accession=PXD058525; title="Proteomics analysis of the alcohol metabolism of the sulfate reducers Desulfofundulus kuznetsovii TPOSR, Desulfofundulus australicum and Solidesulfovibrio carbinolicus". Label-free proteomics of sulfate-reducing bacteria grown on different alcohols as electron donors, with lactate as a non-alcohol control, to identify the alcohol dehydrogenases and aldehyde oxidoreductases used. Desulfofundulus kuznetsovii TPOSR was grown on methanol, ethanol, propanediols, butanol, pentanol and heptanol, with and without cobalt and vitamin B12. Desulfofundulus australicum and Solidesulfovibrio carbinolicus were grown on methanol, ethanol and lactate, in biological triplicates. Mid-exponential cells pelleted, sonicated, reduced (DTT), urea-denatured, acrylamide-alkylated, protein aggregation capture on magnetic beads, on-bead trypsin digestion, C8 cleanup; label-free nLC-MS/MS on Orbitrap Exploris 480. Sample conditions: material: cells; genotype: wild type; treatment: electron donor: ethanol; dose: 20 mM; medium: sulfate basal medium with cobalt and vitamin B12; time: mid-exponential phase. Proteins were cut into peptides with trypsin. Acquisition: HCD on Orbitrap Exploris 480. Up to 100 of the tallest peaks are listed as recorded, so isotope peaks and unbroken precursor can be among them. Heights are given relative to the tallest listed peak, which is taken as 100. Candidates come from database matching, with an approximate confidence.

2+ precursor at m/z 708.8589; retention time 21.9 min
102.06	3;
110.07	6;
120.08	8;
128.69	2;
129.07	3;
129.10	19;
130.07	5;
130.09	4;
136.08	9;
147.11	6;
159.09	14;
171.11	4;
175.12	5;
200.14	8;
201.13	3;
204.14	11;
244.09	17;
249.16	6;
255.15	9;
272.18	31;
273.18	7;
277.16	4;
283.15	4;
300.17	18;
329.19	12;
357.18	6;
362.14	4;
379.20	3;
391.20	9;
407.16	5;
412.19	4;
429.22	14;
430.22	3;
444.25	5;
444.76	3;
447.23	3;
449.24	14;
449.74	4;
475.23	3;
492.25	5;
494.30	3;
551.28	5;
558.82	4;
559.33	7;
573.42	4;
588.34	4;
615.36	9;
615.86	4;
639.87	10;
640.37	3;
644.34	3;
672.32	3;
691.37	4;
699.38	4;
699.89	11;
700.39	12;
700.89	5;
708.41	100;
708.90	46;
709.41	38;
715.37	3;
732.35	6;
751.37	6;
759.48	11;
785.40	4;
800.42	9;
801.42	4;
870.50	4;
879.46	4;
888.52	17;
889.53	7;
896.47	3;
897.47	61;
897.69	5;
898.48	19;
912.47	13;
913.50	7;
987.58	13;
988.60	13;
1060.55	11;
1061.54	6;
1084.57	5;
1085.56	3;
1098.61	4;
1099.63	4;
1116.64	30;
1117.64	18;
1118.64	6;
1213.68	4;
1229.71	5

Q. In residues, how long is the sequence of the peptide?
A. The peptide has 14 residues.

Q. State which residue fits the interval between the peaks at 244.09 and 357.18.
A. Peak-to-peak difference 113.09; matches leucine or isoleucine (L/I), residue mass 113.08.

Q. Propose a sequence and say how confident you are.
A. AGDIYPPDGALAEK
P(correct): 99%
Also possible: none

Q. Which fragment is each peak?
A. 147.11 = y1, 588.34 = y6, 800.42 = y8, 897.47 = y9, 449.24 = y9^2, 1060.55 = y10, 129.07 = b2, 244.09 = b3, 357.18 = b4, 129.10 = y1-18, 130.09 = y1-17, 329.19 = y3-18, 879.46 = y9-18, 551.28 = internal PPDGAL, 102.06 = Imm-E, 136.08 = Imm-Y, 449.74 = y9^2 M+1, 898.48 = y9 M+1, 1061.54 = y10 M+1

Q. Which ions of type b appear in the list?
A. b2, b3 and b4.

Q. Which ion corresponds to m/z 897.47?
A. m/z 897.47 is identified as y9, representing the last 9 residues (PPDGALAEK), charge 1+.